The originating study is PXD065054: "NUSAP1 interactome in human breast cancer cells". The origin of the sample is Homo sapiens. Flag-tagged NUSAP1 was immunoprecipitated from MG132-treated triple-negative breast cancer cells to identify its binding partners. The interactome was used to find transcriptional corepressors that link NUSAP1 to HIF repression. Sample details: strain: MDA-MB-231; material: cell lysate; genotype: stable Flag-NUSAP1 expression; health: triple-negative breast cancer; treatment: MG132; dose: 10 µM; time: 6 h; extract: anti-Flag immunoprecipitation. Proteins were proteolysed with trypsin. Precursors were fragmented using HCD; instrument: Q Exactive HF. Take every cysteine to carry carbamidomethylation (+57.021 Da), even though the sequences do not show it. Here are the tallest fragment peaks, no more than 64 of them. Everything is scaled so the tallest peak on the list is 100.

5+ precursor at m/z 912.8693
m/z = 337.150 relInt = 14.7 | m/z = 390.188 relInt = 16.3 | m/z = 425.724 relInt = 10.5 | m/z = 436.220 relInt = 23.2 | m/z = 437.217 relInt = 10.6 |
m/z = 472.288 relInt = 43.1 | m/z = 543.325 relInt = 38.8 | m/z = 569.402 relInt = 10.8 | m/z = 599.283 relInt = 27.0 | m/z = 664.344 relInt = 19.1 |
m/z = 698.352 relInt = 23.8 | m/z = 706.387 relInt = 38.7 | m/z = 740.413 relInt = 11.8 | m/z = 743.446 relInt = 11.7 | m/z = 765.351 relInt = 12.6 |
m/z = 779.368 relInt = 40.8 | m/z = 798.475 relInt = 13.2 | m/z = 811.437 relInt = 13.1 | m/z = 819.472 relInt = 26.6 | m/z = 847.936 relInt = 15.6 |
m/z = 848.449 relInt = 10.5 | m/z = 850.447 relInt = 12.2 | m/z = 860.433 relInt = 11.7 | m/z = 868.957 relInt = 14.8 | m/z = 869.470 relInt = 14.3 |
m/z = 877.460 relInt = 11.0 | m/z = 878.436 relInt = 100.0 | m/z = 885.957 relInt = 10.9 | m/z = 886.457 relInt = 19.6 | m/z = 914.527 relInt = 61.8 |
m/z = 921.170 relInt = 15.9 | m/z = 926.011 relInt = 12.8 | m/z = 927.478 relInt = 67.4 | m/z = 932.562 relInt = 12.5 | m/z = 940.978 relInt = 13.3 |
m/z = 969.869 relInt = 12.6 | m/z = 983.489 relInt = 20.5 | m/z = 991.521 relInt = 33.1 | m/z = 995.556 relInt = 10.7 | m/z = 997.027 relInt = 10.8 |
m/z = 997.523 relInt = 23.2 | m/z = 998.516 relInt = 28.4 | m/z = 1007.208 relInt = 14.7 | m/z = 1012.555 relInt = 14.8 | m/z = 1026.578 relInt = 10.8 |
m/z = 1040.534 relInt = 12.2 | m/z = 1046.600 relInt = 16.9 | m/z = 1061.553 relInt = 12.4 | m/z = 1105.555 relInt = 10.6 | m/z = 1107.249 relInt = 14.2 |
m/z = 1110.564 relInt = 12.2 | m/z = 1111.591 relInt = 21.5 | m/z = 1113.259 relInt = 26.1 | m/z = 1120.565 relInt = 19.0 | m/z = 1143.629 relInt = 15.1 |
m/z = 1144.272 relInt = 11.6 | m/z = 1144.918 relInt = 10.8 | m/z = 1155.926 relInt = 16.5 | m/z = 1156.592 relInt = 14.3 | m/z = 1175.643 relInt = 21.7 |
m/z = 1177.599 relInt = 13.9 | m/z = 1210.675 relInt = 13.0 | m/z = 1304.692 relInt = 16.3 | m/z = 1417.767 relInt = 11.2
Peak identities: none
Putative peptide: no reliable match
Measured neutral mass: 4559.310 Da